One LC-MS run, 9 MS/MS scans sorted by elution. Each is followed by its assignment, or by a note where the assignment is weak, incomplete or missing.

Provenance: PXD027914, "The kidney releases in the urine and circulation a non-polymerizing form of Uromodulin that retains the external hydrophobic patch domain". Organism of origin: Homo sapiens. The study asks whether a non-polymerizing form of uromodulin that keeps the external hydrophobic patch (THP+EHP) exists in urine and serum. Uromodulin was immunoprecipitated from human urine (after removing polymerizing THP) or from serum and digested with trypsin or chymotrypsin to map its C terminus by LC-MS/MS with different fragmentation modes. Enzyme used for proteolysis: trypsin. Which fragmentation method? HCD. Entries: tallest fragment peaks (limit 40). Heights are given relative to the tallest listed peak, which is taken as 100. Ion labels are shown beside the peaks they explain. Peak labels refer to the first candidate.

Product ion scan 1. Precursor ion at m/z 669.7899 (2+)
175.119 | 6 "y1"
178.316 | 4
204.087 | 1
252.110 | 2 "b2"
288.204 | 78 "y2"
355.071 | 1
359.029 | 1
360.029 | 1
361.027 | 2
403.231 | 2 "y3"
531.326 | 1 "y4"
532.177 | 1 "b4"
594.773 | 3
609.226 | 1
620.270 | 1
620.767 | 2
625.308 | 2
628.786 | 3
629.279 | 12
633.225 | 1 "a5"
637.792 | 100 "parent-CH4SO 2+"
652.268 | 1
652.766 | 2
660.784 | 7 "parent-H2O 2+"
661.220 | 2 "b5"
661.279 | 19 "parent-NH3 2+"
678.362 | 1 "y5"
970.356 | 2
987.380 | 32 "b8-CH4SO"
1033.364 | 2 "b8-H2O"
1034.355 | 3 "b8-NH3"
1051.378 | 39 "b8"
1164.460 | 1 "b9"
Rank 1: NHEEEM[Oxidation]KDLR with a sodium ion in place of a proton (+21.982 Da); the site is not settled - strong
From protein: Keratin, type I cytoskeletal 10 (KRT10, P13645)
Location: 286-295
Species: Homo sapiens
Measured neutral mass: 1337.565 Da

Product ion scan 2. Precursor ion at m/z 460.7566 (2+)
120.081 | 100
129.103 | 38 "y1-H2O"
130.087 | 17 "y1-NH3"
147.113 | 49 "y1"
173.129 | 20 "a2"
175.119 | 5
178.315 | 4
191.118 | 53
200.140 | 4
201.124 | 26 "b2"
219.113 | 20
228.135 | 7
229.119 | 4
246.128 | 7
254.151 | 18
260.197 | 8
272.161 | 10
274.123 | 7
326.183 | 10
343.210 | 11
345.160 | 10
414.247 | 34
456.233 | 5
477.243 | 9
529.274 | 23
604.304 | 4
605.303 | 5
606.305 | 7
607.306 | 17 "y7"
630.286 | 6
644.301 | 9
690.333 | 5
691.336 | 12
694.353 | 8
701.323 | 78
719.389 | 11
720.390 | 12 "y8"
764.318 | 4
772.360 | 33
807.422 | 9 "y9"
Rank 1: LSLGAGSSTK - strong
Matched intensity: 26%
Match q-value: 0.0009
From protein: Plasma serine protease inhibitor (SERPINA5, P05154)
Location: 79-88
Species: Homo sapiens
Measured neutral mass: 919.499 Da
Termini: one end was not made by the enzyme

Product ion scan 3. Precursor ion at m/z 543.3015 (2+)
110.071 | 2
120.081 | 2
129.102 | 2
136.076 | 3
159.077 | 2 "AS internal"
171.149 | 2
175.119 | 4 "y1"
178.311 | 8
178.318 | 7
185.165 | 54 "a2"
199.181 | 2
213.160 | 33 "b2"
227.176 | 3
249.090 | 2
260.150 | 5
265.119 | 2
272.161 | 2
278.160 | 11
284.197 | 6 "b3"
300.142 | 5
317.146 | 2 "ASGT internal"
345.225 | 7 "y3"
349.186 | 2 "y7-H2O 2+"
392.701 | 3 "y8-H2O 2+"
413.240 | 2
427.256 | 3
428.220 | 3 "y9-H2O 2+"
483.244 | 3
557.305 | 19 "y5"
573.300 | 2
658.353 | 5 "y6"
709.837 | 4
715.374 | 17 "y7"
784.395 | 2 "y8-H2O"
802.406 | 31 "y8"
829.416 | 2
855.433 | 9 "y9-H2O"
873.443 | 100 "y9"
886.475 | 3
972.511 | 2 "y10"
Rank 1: LVASGTPDVAR - very strong
Matched intensity: 80%
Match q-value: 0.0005
From protein: Glutathione hydrolase 6 (GGT6, Q6P531)
Location: 418-428
Species: Homo sapiens
Measured neutral mass: 1084.588 Da
Termini: one end was not made by the enzyme

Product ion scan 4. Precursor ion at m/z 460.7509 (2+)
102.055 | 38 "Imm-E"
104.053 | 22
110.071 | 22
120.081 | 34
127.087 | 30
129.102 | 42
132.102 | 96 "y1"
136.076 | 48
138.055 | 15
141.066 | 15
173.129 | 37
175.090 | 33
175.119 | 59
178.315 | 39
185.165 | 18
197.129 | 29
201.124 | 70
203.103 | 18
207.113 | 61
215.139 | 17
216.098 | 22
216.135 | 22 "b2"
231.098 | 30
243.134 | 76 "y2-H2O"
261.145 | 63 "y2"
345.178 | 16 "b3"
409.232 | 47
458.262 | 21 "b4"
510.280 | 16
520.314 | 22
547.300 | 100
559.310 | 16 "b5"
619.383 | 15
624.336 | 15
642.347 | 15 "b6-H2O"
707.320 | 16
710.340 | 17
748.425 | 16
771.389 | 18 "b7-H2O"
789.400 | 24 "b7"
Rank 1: SKELTTEI - very strong
Matched intensity: 30%
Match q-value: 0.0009
From protein: Keratin, type I cytoskeletal 10 (KRT10, P13645)
Location: 344-351
Species: Homo sapiens
Measured neutral mass: 919.487 Da
Termini: one end was not made by the enzyme

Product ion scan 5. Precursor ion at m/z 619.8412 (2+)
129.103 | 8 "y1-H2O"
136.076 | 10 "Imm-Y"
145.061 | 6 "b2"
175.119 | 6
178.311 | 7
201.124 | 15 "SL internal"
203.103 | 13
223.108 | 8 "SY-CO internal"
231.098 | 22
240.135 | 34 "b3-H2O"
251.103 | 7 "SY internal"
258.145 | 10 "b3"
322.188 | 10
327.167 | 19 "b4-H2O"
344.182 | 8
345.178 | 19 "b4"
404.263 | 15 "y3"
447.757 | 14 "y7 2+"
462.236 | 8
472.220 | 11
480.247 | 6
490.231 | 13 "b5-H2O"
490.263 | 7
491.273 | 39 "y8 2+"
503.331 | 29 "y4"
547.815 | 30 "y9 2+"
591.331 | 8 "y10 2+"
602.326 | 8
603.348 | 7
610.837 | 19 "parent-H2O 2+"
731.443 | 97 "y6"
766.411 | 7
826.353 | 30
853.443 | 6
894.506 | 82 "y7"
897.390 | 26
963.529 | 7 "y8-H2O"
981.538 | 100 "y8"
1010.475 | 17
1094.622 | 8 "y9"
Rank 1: GSLSYLN[Deamidated]VTRK - very strong
Matched intensity: 75%
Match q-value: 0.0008
From protein: Cathepsin D (CTSD, P07339)
Location: 257-267
Species: Homo sapiens
Measured neutral mass: 1237.668 Da

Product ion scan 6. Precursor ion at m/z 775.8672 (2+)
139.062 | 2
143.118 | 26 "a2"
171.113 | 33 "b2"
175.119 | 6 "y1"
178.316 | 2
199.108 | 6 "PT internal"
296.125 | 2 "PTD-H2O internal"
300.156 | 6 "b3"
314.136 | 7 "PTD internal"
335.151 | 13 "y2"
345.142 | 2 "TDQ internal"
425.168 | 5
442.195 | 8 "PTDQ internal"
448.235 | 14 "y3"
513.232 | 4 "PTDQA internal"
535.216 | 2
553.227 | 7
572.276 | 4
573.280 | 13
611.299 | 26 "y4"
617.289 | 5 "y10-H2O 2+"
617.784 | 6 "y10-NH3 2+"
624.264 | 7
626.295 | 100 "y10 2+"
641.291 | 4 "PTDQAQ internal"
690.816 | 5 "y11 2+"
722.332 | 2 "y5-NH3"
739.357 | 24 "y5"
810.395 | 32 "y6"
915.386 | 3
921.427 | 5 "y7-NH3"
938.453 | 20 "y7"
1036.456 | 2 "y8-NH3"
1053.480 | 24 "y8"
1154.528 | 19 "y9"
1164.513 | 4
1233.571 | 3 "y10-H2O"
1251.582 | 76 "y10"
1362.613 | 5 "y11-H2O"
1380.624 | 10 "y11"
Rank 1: AVEPTDQAQYLC[Carbamidomethyl]R - very strong
Matched intensity: 91%
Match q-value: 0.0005
From protein: Basement membrane-specific heparan sulfate proteoglycan core protein (HSPG2, P98160)
Location: 1922-1934
Species: Homo sapiens
Measured neutral mass: 1549.720 Da
Termini: one end was not made by the enzyme

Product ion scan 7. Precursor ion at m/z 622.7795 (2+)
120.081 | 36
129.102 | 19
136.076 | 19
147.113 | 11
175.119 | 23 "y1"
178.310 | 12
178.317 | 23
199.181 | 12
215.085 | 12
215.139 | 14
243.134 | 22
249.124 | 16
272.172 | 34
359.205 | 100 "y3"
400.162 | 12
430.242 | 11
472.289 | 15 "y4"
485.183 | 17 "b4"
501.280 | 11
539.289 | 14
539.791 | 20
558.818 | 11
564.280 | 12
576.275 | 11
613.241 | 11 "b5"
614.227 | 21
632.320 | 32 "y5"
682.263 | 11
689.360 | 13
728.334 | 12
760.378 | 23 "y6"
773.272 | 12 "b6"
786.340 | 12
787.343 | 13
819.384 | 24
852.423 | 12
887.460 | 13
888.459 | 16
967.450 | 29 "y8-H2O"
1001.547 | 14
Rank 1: C[Carbamidomethyl]VN[Ammonia-loss]QQC[Carbamidomethyl]IPSR - weak; else C[Carbamidomethyl]VNQ[Ammonia-loss]QC[Carbamidomethyl]IPSR - very weak
Positional isomers that this scan does not fully resolve.
Measured neutral mass: 1243.544 Da

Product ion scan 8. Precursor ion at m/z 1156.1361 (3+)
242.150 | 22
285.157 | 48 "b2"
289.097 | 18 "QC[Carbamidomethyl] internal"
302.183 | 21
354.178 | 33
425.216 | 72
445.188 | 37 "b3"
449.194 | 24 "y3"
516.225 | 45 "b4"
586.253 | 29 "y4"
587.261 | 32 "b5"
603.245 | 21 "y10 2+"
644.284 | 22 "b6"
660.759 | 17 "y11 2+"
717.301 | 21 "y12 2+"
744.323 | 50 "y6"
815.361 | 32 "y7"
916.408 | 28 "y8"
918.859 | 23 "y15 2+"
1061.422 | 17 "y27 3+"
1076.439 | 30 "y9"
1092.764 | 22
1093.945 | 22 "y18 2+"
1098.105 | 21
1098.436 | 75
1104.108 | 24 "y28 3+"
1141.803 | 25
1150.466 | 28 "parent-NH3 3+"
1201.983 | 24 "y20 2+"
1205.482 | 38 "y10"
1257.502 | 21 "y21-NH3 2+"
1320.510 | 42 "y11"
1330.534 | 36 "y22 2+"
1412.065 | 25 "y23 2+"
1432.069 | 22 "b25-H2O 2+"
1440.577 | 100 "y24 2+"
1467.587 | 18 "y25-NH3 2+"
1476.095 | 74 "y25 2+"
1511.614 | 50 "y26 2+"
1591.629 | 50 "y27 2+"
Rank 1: [Carbamyl]-IQC[Carbamidomethyl]AAGYEQSEHNVC[Carbamidomethyl]QDIDEC[Carbamidomethyl]TAGTHNC[Carbamidomethyl]R - strong
Matched intensity: 79%
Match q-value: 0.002
From protein: EGF-containing fibulin-like extracellular matrix protein 1 (EFEMP1, Q12805)
Location: 157-185
Species: Homo sapiens
Measured neutral mass: 3465.386 Da

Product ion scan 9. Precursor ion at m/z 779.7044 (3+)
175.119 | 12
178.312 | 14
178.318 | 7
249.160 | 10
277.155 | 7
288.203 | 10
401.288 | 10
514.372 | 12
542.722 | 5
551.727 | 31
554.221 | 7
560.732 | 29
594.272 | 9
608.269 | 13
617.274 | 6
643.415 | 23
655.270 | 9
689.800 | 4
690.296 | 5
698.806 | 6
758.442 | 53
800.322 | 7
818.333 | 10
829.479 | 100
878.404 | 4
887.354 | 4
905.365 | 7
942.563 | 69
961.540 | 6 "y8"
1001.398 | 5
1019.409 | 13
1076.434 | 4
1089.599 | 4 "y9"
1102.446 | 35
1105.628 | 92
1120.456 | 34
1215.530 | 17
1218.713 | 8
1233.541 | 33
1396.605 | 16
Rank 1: SDLEM[Oxidation]QYETLQEELMALKK with a sodium ion in place of a proton (+21.982 Da); the site is not settled - weak
Measured neutral mass: 2336.091 Da